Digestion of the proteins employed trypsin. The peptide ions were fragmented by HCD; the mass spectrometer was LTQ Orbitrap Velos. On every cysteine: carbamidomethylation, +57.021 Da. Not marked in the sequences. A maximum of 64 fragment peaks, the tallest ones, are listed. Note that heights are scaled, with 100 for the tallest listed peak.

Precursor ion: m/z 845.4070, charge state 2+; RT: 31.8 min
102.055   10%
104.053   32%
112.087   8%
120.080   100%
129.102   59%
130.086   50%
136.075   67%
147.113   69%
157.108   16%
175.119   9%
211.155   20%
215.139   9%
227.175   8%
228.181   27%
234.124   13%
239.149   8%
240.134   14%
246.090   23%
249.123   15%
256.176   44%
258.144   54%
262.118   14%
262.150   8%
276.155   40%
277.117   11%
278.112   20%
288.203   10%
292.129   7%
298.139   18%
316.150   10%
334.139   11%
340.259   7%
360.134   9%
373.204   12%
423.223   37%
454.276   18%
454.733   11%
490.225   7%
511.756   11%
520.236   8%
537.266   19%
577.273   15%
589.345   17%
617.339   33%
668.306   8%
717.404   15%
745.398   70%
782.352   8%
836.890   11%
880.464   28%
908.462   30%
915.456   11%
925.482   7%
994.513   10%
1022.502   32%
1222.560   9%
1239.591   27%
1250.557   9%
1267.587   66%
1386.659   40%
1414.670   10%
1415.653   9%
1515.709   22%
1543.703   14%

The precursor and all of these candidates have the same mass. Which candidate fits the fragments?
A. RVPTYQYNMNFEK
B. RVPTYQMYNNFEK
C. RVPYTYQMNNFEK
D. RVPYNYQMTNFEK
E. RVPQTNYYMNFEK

Best fit: A

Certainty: secure, 99%
Fragment assignments:
102.055: immonium E
104.053: immonium M
112.087: immonium R-NH3
120.080: immonium F
129.102: y1-H2O+
130.086: y1-NH3+
136.075: immonium Y
147.113: y1+
228.181: a2+
234.124: int(NF-CO)
239.149: b2-NH3+
246.090: int(NM)
249.123: int(FE-CO)
256.176: b2+
258.144: y2-H2O+
262.118: int(NF)
276.155: y2+
277.117: int(FE)
278.112: int(YN)
292.129: int(YQ)
360.134: int(NMN)
373.204: b6++
423.223: y3+
454.276: b4+
454.733: b7++
490.225: int(PTYQ)
511.756: b8++
520.236: y4-NH3+
537.266: y4+
577.273: b9++
589.345: a5+
617.339: b5+
668.306: y5+
717.404: a6+
745.398: b6+
782.352: y6+
836.890: prec-NH3++
880.464: a7+
908.462: b7+
994.513: a8+
1022.502: b8+
1239.591: a10+
1250.557: b10-NH3+
1267.587: b10+
1515.709: a12+
1543.703: b12+